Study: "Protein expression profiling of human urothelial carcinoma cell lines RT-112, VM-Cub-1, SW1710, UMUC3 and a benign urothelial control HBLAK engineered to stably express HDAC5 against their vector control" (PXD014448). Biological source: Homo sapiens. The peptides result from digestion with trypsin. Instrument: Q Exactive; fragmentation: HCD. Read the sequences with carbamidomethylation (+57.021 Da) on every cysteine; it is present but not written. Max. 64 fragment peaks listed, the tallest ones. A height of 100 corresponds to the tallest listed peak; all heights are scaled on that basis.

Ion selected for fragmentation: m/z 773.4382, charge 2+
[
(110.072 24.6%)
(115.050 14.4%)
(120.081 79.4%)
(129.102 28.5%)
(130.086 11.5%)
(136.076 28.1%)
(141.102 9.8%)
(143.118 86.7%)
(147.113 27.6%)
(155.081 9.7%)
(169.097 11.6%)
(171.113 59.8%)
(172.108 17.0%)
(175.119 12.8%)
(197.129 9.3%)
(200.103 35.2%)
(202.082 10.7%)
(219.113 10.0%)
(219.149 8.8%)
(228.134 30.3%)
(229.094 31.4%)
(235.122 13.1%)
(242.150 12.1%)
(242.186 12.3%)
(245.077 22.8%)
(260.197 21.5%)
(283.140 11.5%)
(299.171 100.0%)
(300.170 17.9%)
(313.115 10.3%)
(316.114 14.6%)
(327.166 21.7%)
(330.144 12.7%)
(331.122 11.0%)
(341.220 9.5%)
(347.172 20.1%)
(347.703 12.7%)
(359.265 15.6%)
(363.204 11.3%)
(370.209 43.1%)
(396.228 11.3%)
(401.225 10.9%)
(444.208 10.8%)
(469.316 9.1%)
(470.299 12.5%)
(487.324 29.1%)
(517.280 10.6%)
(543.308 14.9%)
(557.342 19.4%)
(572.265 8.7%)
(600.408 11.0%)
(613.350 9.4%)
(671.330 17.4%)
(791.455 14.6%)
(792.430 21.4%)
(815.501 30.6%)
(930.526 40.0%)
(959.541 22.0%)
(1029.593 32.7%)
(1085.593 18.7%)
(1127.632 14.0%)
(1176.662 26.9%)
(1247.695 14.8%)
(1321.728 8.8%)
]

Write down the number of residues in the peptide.
It contains 15 residues.

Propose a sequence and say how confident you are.
AVQAFVDGSAIQVLK (99%)

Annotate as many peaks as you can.
120.08: imm(F); 129.10: y1-H2O; 130.09: y1-NH3; 143.12: a2; 147.11: y1; 171.11: b2; 172.11: int QA-CO; 200.10: int QA; 219.11: int AF; 228.13: int VQ; 242.15: int IQ; 242.19: y2-H2O; 260.20: y2; 299.17: b3; 331.12: int DGSA; 341.22: int IQV; 347.17: int QAF; 359.27: y3; 370.21: b4; 469.32: y4-H2O; 470.30: y4-NH3; 487.32: y4; 517.28: b5; 600.41: y5; 815.50: y8; 930.53: y9; 1029.59: y10; 1176.66: y11; 1247.70: y12

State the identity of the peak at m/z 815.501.
m/z 815.501 is assigned as y8, that is, the last 8 residues (GSAIQVLK), charge 1+.

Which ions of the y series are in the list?
y1, y2, y3, y4, y5, y8, y9, y10, y11 and y12.

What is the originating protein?
SPATS2-like protein (SPATS2L, Q9NUQ6), residues 43 to 57.

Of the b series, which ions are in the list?
b2, b3, b4 and b5.